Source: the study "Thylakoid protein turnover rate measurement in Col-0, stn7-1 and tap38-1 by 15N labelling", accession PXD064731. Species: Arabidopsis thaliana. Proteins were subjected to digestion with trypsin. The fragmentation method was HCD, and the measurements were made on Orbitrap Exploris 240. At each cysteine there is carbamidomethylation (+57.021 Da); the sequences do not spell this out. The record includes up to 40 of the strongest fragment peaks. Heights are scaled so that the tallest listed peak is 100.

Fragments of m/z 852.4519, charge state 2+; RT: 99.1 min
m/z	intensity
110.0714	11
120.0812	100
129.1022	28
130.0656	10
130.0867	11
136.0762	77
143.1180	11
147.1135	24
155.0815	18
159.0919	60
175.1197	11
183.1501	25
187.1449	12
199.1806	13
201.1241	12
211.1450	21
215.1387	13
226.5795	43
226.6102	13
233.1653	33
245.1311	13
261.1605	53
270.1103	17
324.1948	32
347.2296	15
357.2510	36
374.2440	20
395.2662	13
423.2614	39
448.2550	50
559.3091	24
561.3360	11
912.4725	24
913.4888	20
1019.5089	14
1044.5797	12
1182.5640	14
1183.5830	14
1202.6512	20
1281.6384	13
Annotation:
- 147.11: y1 +K
- 448.26: y4 +PFG
- 561.34: y5 +L
- 1019.51: y9
- 1182.56: y10 +Y
- 1281.64: y11 +V
- 324.19: b3 +[Gln->pyro-Glu]-QVL
- 423.26: b4 +V
- 129.10: y1-H2O
- 130.09: y1-NH3
- 395.27: a4
- 120.08: imm. F
- 136.08: imm. Y
Peptide matches:
#1 [Gln->pyro-Glu]-QVLVVYDDLDLPFGK (near certain)
Formula: C81H122N16O24
Matched intensity: 43%
Cleavages seen: 7 of 14
Order not shown by the fragments: Q1-L3, D7-D10, P12-G14